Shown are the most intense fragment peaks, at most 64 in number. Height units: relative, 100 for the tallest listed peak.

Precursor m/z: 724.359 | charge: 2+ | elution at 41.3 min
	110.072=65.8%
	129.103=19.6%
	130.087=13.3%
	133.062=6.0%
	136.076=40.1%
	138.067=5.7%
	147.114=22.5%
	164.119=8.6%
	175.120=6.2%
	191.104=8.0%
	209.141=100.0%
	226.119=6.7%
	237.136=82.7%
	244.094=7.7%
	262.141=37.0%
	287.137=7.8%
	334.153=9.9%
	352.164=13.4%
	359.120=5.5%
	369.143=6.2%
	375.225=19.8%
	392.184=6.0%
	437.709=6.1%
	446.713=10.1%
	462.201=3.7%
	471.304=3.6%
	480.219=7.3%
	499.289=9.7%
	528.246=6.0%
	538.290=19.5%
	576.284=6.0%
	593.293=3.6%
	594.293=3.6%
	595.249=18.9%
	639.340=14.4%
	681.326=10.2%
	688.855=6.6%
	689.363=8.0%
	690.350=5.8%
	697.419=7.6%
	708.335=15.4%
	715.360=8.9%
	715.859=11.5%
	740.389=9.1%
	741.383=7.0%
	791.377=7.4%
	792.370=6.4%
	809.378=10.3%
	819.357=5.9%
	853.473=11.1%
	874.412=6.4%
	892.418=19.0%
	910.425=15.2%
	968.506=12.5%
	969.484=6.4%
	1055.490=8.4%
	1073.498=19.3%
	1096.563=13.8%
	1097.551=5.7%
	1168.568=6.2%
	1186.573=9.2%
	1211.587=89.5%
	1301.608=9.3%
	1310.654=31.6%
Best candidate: HVDQDLTTYLDK (0.99)
Modified residues: none
Chemical formula: C63H98N16O23
Intensity explained: 83%
From protein: Cyclin-dependent kinase 6 (CDK6, Q00534)
Residues: 100-111
Species: Homo sapiens
Neutral mass: 1446.703 Da
Order not fixed by the main ion series: none
Peaks accounted for:
  147.114 y1
  262.141 y2
  375.225 y3
  538.290 y4
  639.340 y5
  740.389 y6
  853.473 y7
  968.506 y8
  1096.563 y9
  1211.587 y10
  1310.654 y11
  237.136 b2
  352.164 b3
  480.219 b4
  595.249 b5
  708.335 b6
  809.378 b7
  910.425 b8
  1073.498 b9
  1186.573 b10
  1301.608 b11
  129.103 y1-H2O
  130.087 y1-NH3
  334.153 b3-H2O
  791.377 b7-H2O
  892.418 b8-H2O
  446.713 b8-H2O++
  1055.490 b9-H2O
  528.246 b9-H2O++
  1168.568 b10-H2O
  209.141 a2
  715.360 parent-H2O++
  244.094 internal DQ
  359.120 internal DQD
  392.184 internal YLD
  110.072 imm H
  136.076 imm Y
  715.859 parent-H2O++ M+1

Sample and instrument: The biological material was derived from Homo sapiens. For these spectra the fragmentation method was HCD.